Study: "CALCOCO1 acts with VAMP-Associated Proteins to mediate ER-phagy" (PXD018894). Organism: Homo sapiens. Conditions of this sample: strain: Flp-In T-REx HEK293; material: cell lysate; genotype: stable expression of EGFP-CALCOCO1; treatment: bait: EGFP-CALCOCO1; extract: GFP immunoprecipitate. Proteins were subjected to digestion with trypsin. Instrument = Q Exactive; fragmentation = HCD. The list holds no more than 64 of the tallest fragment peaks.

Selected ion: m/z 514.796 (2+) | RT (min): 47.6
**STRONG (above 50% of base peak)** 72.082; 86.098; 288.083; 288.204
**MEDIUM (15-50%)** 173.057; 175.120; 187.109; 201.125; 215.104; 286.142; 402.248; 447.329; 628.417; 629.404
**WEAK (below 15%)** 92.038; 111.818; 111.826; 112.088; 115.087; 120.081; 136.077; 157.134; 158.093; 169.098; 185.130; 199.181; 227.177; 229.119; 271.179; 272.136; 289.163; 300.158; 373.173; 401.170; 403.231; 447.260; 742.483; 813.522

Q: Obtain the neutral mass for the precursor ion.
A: 1027.577 Da, which is the difference m/z − 1.00728 multiplied by 2.

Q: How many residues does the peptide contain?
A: 9 residues long.

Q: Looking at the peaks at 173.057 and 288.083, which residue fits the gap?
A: For a gap of 115.026, the match is aspartate (D), with residue mass 115.027.

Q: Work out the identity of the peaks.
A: 86.098 immonium L/I | 112.088 immonium R-NH3 | 158.093 y1-NH3+ | 173.057 b2+ | 175.120 y1+ | 199.181 internal IL-CO | 201.125 internal DI-CO | 227.177 internal IL | 229.119 internal DI | 272.136 y2-NH3+ | 286.142 internal GDI | 288.083 b3+ | 289.163 y2+ | 373.173 a4+ | 401.170 b4+ | 402.248 y3+ | 628.417 y5+

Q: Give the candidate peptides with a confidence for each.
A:
1. N[Deamidated]GDILLLNR 90%

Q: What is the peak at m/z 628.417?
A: m/z 628.417 is due to y5+, that is, the last 5 residues (LLLNR), charge 1+.

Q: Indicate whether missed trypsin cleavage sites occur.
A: Zero missed sites.

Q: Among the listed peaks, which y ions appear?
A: y1, y2, y3 and y5.